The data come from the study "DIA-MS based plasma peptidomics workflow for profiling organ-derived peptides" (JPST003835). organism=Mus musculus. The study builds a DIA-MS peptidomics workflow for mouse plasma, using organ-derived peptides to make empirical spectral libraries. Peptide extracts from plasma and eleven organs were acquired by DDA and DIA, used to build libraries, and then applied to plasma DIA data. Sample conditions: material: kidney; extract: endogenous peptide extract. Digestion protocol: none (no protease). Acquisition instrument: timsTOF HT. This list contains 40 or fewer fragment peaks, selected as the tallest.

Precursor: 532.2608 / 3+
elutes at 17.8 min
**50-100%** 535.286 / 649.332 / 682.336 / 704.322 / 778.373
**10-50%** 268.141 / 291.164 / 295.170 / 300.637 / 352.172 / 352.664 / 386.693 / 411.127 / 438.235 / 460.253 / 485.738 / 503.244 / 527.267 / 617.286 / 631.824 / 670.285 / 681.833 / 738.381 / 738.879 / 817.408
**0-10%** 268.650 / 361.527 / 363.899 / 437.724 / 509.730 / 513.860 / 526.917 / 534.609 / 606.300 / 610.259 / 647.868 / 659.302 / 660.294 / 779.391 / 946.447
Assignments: 291.164 y3 +SKG, 438.235 y4 +F, 535.286 y5 +P, 649.332 y6 +N, 778.373 y7 +E, 503.244 b5, 617.286 b6 +N, 704.322 b7 +S, 352.664 b7++, 817.408 b8 +L, 946.447 b9 +E, 437.724 y8-NH3++, 300.637 b6-NH3++, 460.253 PFSK internal
Peptide: TKSADNSLENPFSKG (0.99)
Theoretical neutral mass: 1593.7635 Da
Error: -1.8 ppm
From protein: Disabled homolog 2 (Dab2, P98078)
Residues: 725-739
Observed mass: 1593.761 Da